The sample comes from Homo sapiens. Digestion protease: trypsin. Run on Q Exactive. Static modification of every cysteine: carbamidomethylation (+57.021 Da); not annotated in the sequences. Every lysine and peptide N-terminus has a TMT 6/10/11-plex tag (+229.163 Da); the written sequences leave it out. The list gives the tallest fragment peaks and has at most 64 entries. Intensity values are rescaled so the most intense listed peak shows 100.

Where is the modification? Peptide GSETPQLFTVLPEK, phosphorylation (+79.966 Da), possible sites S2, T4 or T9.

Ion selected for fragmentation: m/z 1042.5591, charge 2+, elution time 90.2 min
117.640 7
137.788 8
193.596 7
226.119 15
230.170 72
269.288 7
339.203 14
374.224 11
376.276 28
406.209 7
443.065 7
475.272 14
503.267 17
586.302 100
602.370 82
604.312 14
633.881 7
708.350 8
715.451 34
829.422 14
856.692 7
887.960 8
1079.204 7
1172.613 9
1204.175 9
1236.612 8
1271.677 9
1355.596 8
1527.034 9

The modification is on T9: GSETPQLFT(ph)VLPEK. b4 at 604.312 and b6 at 829.422 will fit T9 but will not fit T4. The site that agrees with b3 at 503.267, b4 at 604.312 and b6 at 829.422 is T9 and not S2.

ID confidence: 0.98
Assigned peaks: PQ internal (226.119) | tag ion (230.170) | PQL internal (339.203) | b2 (374.224) | y1 (376.276) | a3 (475.272) | b3 (503.267) | b4-H2O (586.302) | y3 (602.370) | b4 (604.312) | y4 (715.451) | b6 (829.422) | b9-H3PO4 (1172.613) | b10-H3PO4 (1271.677)